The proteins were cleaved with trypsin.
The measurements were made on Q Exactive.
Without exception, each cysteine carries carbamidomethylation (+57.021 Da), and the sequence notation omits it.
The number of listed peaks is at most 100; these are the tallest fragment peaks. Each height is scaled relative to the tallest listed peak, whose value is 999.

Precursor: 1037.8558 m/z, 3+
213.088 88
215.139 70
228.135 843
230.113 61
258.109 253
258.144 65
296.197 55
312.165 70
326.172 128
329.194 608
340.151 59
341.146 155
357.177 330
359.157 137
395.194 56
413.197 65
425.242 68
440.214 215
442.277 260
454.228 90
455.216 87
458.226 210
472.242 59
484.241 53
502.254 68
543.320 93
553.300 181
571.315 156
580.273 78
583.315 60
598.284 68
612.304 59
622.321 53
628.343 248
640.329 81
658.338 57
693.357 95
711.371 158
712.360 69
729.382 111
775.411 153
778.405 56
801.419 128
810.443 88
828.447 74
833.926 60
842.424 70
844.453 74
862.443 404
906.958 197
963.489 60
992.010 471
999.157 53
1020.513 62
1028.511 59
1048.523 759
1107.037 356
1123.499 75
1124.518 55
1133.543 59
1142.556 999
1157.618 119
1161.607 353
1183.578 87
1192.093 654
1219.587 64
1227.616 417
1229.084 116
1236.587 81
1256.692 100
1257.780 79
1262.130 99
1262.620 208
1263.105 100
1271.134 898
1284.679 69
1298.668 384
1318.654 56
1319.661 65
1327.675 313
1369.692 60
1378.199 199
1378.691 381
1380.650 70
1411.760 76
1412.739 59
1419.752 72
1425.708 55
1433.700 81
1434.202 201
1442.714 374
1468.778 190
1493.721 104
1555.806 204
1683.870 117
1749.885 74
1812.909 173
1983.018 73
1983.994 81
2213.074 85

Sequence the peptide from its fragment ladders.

Taking the precursor at m/z 1037.8558 with its charge of 3+, we get a neutral mass of 3110.546 Da.

y series | from C-terminus | start H2O + H+ (19.018):
y? 329.194: +310.176 = an open gap
y? 442.277: +113.083 = L/I
y? 628.343: +186.066 = maybe W, or A + D, or E + G; order not shown
y? 775.411: +147.068 = F
y? 862.443: +87.032 = S
y? 1048.523: +186.080 = W
y? 1161.607: +113.084 = L/I
y? 1298.668: +137.061 = H
y? 1411.760: +113.092 = L/I
y? 1468.778: +57.018 = G
y? 1555.806: +87.028 = S
y? 1683.870: +128.064 = Q
y? 1812.909: +129.039 = E
y? 1983.018: +170.109 = maybe A + V, or G + L/I; order not shown
y? 2213.074: +230.056 = maybe D + D
The gap from the last y ion to the whole peptide (MH+) is 898.48, which corresponds to an open gap

b ions in order from the N-terminus, measured from a proton (1.007):
b2 228.135: +227.128 = maybe A + R, or L/I + N, or Q + V; order not shown
b3 357.177: +129.042 = E
b4 458.226: +101.049 = T
b5 571.315: +113.089 = L/I
b6 658.338: +87.023 = S
b7 729.382: +71.044 = A
b8 828.447: +99.065 = V

Given the precursor mass, the b ion at 828.447 and the y ion at 2213.074 break bonds that are 71.04 apart: A

That gives <gap 227.128>ETLSAVA<gap 230.056><gap 170.109>EQSGLHLWSF<gap 186.066>L<gap 310.176>; these steps do not settle the rest. I and L are not distinguished.

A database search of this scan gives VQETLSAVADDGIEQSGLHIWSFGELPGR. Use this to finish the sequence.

227.128 Da is VQ, whose residues add up to 227.127.
230.056 Da is DD, whose residues add up to 230.054.
170.109 Da is GI, whose residues add up to 170.106.
186.066 Da is GE, whose residues add up to 186.064.
310.176 Da is PGR, whose residues add up to 310.175.
Calculated mass 3110.531 Da; observed 3110.546 Da.

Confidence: confident
Ions assigned: y3 329.194 | y4 442.277 | y6 628.343 | y7 775.411 | y8 862.443 | y9 1048.523 | y10 1161.607 | y11 1298.668 | y12 1411.760 | y13 1468.778 | y14 1555.806 | y14²⁺ 778.405 | y15 1683.870 | y16 1812.909 | y16²⁺ 906.958 | y18 1983.018 | y18²⁺ 992.010 | y20 2213.074 | y20²⁺ 1107.037 | y21²⁺ 1142.556 | y22²⁺ 1192.093 | y23²⁺ 1227.616 | y25²⁺ 1327.675 | y26²⁺ 1378.199 | y27²⁺ 1442.714 | b2 228.135 | b3 357.177 | b4 458.226 | b5 571.315 | b6 658.338 | b7 729.382 | b8 828.447 | y3-NH3 312.165 | y15-NH3²⁺ 833.926 | y21-H2O²⁺ 1133.543 | y22-NH3²⁺ 1183.578 | y25-H2O²⁺ 1318.654 | y27-H2O²⁺ 1433.700 | y27-NH3²⁺ 1434.202 | b3-NH3 340.151 | b4-H2O 440.214 | b5-H2O 553.300 | b6-H2O 640.329 | b7-H2O 711.371 | b8-H2O 810.443 | a5 543.320 | int TL 215.139 | int QE-CO 230.113 | int QE 258.109 | int SAV 258.144 | int QET-H2O 341.146 | int QET 359.157 | int QETL 472.242 | y26²⁺+i 1378.691 | y18+i 1983.994